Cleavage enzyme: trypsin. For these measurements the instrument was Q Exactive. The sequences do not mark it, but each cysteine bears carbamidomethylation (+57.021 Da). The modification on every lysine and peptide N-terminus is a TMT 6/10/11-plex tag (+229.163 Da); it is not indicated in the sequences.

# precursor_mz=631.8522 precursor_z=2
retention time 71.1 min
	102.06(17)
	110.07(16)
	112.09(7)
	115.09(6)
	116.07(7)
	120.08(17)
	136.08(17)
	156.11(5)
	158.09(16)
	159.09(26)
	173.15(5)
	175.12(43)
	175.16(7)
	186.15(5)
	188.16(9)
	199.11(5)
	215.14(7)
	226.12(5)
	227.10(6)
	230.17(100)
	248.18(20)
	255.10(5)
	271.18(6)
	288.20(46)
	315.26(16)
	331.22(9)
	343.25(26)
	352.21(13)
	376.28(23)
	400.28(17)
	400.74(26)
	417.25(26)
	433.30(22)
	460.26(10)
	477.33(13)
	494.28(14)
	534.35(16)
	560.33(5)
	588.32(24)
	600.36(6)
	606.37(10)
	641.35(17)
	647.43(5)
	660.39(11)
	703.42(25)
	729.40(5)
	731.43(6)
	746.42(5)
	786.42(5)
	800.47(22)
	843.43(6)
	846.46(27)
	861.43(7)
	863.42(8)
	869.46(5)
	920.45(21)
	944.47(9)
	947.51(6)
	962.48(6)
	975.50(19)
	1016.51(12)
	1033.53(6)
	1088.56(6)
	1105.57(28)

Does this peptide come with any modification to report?
None to report.

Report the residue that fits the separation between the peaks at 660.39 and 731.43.
The separation is 71.04, consistent with alanine (A) at residue mass 71.04.

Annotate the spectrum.
y1: 175.12
y2: 288.20
y3: 417.25
y7: 863.42
y8: 920.45
b1: 343.25
b2: 400.28
b4: 660.39
b5: 731.43
b6: 846.46
b7: 975.50
y1-NH3: 158.09
y2-NH3: 271.18
a1: 315.26
a7: 947.51
imm(E): 102.06
imm(R-NH3): 112.09
imm(Y): 136.08
whole tag: 230.17

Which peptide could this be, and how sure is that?
LGPYADELR
P(correct): 0.99
Alternative assignments: none
Another precursor seems to contribute: IQEEGTEVELTGK (3+), giving y1 376.28, y2 433.30, y3 534.35, b3 600.36, y4 647.43, b4 729.40, b5 786.42, b7 1016.51